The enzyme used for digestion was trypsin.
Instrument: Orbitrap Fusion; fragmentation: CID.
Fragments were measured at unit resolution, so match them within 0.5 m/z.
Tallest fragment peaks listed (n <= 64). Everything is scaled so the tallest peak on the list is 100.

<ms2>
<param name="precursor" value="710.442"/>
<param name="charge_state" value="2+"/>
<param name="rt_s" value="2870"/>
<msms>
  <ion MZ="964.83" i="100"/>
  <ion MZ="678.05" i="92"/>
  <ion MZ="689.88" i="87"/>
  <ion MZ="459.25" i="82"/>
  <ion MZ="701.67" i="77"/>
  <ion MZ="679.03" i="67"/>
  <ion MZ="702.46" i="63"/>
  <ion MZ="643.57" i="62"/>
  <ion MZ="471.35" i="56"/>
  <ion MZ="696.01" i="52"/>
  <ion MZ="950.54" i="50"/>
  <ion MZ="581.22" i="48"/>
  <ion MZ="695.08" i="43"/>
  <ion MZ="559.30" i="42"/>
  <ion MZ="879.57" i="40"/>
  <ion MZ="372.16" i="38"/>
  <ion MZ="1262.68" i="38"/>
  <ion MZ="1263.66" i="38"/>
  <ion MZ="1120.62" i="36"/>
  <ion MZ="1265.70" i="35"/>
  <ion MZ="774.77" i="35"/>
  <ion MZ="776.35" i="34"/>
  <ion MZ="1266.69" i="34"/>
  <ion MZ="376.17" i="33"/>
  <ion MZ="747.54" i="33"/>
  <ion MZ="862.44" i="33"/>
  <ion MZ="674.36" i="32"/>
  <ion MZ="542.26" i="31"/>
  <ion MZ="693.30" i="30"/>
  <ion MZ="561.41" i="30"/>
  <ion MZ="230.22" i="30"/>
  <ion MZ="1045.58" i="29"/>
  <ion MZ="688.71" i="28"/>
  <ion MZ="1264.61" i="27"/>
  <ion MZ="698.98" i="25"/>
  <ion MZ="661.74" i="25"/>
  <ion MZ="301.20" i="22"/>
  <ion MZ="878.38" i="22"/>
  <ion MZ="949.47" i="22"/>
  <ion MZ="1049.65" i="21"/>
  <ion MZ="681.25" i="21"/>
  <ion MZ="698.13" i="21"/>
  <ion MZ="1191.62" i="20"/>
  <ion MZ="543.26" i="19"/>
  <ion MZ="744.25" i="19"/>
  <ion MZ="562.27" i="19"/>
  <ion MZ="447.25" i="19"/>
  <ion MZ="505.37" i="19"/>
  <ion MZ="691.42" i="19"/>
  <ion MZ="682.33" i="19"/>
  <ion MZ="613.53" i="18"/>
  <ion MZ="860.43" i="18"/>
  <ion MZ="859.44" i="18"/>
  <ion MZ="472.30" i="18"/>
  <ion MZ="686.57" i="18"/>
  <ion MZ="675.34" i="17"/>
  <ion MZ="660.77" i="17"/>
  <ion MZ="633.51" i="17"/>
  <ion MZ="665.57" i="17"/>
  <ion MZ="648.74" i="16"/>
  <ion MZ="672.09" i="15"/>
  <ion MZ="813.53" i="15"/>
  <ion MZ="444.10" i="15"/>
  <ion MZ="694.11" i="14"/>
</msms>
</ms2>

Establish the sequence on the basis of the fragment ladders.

Precursor: m/z 710.442; charge: 2+; neutral mass: 1418.869 Da.

y series | from C-terminus | start H2O + H+ (19.018):
y1 376.17: +357.15 = K(+229.16)
y2 447.25: +71.08 = A
y3 561.41: +114.16 = N
y5 878.38: +316.97 = a gap (could be M + W, in either order)
y6 949.47: +71.09 = A
Whole peptide (MH+) minus the last y ion: 470.41 = a gap (could be L/I + Q, after taking off the terminal +229.16, in either order)

Series: b; read from: N-terminus; start: a proton (1.007):
b1 301.20: +300.19 = A with the terminal +229.16
b2 372.16: +70.96 = A
b3 471.35: +99.19 = V
b4 542.26: +70.91 = A
b6 859.44: +317.18 = a gap (could be M + W, in either order)
From the final b ion to the whole peptide (MH+ minus water): 542.43 = an unread stretch

Sequence with mass gaps: [TMT6plex]-AAVA[gap 317.18]NAK[TMT6plex].

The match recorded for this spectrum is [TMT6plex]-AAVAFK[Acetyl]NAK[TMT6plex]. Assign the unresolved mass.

The gap of 317.18 is FK[Acetyl], calculated 317.174.
The peptide's calculated mass is 1418.865 Da.

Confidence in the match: 99%
Peak identities: 301.20 b1, 372.16 b2, 376.17 y1, 447.25 y2, 471.35 b3, 472.30 b3 isotope, 542.26 b4, 561.41 y3, 701.67 parent-H2O++, 859.44 b6, 878.38 y5, 949.47 y6